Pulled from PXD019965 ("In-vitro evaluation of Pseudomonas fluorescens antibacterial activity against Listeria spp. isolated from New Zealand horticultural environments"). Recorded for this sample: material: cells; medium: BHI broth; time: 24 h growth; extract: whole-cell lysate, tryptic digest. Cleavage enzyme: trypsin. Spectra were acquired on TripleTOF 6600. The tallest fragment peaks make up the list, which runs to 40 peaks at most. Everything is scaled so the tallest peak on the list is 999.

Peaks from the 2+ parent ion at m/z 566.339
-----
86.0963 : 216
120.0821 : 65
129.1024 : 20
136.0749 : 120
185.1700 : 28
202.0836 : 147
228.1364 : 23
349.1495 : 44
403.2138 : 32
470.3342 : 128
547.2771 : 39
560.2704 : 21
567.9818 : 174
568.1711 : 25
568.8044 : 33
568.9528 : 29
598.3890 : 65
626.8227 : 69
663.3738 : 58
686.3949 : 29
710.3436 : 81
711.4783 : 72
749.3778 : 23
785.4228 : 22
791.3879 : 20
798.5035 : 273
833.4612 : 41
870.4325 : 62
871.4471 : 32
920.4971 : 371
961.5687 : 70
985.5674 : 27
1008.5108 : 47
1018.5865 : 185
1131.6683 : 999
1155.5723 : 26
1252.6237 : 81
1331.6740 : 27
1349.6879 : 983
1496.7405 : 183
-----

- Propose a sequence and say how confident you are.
  1) LGYSLQPLIK | 0.99

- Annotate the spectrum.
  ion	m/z
precursor	1131.6683
y(7)	798.5035
imm(L/I)	86.0963
y(9)	1018.5865
y(4)	470.3342
imm(Y)	136.0749
y(6)	711.4783
y(8)	961.5687
y(5)	598.3890
b(9)	985.5674
y(1)-H2O	129.1024

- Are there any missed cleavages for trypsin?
  No missed cleavages.

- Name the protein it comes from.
  Spermidine synthase (IM720_10020, A0A7M2JE04), residues 236 to 245; number of other genes with the same peptide: 4.

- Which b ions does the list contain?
  b9.

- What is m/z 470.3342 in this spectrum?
  The peak at m/z 470.3342 is y(4): the last 4 residues (PLIK), charge 1+.